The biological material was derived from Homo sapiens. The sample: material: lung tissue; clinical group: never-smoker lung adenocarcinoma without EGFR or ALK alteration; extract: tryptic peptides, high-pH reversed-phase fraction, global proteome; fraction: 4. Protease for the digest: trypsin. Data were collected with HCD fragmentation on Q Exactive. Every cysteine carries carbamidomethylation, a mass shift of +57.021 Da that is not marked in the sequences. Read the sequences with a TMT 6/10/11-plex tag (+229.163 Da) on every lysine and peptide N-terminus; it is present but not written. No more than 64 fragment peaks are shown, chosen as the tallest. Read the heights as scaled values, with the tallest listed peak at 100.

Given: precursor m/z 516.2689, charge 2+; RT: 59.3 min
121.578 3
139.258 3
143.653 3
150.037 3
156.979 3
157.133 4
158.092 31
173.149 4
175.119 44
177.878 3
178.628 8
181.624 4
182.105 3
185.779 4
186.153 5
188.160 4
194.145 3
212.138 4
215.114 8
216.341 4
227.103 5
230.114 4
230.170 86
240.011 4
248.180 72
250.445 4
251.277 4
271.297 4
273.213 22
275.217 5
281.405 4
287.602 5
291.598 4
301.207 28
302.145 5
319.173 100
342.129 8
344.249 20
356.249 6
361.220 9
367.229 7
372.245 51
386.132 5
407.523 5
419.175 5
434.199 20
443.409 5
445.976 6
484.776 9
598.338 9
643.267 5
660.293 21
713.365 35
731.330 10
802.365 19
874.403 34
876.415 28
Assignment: AAPEDSGR
Conf.: almost certain, 98%
Elemental formula: C39[13C]4H71N12[15N]O16; Calculated mass: 1030.5246 Da; Share of listed intensity explained: 62%; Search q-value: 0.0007; Protein: Basement membrane-specific heparan sulfate proteoglycan core protein (HSPG2, P98160); Neutral mass: 1030.523 Da
Labelled peaks: 175.119 -> y1 | 319.173 -> y3 | 434.199 -> y4 | 660.293 -> y6 | 731.330 -> y7 | 301.207 -> b1 | 372.245 -> b2 | 598.338 -> b4 | 713.365 -> b5 | 158.092 -> y1-NH3 | 215.114 -> y2-NH3 | 302.145 -> y3-NH3 | 643.267 -> y6-NH3 | 273.213 -> a1 | 344.249 -> a2 | 227.103 -> PE internal | 342.129 -> PED internal | 230.170 -> tag ion